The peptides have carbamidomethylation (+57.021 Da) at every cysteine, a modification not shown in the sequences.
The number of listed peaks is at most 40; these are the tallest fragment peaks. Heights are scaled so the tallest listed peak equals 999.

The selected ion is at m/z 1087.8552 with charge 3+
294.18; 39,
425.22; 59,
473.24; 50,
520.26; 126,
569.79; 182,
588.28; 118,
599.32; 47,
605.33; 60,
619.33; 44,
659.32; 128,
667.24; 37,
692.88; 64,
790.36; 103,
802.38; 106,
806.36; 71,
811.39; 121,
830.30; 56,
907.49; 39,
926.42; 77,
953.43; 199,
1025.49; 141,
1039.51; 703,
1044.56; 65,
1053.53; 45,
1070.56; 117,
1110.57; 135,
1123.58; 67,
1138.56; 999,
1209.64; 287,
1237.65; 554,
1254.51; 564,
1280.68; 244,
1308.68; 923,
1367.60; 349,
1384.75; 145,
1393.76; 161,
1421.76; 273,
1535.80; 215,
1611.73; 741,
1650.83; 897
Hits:
- IAEERPDVEVVAINDPFIDGEYMAYMFK (firm, 99%)
Formula: C148H221N33O46S2; Calculated monoisotopic mass: 3260.5410 Da; Mass error: +0.9 ppm; Bond coverage: 17 of 27; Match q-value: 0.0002; Neutral mass: 3260.544 Da
Marked peaks:
* 294.18 = y2
* 425.22 = y3
* 473.24 = internal DPFI
* 520.26 = b9^2+
* 569.79 = b10^2+
* 588.28 = y4
* 599.32 = b5
* 619.33 = b11^2+
* 659.32 = y5
* 790.36 = y6
* 806.36 = y13^2+
* 811.39 = b7
* 953.43 = y7
* 1039.51 = b9
* 1053.53 = b19-17^2+
* 1209.64 = a11
* 1237.65 = b11
* 1254.51 = y10
* 1280.68 = a12
* 1308.68 = b12
* 1367.60 = y11
* 1421.76 = b13
* 1535.80 = b14
* 1611.73 = y13
* 1650.83 = b15

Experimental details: This one is from Polytomella sp. SAG 198.80. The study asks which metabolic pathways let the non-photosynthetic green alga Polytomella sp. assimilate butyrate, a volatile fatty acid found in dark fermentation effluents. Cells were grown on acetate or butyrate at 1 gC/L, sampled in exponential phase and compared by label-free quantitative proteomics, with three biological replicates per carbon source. The sample: strain: SAG 198.80; material: cells; medium: HBP medium with butyrate (1 gC/L); time: exponential growth phase. Proteins were subjected to digestion with trypsin. Mass spectrometer used: Q Exactive HF.